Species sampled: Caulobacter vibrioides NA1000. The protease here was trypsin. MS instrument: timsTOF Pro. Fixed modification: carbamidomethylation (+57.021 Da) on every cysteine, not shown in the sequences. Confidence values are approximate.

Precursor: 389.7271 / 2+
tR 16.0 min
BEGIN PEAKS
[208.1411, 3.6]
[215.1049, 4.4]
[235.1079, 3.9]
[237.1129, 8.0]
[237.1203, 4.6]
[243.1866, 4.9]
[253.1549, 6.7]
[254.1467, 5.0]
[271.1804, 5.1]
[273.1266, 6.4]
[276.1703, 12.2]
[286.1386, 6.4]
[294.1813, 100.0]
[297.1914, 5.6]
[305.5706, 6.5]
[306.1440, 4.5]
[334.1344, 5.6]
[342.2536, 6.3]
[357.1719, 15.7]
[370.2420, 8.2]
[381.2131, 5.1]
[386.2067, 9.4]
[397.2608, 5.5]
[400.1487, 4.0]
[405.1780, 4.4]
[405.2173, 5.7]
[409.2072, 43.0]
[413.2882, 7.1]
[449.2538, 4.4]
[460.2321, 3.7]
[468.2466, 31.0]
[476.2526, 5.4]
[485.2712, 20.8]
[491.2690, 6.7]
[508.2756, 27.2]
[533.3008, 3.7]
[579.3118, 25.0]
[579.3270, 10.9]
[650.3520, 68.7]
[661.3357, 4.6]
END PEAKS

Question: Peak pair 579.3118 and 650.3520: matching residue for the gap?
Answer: For a gap of 71.0402, the match is alanine (A), with residue mass 71.0371.

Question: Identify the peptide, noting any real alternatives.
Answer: KAAVDFK, very strong

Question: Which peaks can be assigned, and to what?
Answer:
b3-NH3: 254.1467
b3: 271.1804
y2-H2O: 276.1703
AVD internal: 286.1386
y2: 294.1813
b4: 370.2420
precursor-NH3(2+): 381.2131
y3: 409.2072
b5-NH3: 468.2466
b5: 485.2712
y4: 508.2756
y5: 579.3118
y6: 650.3520

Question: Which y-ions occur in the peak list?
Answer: y2, y3, y4, y5 and y6.